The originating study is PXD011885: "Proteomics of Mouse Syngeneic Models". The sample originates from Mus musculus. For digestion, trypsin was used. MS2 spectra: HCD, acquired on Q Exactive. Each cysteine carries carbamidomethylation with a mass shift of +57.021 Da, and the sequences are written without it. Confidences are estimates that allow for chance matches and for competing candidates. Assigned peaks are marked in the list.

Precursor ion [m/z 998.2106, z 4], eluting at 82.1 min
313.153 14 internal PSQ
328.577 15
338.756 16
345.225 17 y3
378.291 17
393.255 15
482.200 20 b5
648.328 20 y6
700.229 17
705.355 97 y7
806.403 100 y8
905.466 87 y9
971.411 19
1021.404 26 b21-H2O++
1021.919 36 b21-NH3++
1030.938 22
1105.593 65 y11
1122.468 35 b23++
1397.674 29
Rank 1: GSHEALASSTSSNSDHSDSTTPSPSQESLSLVTGSSEGLR
Confidence: uncertain
Neutral mass: 3988.813 Da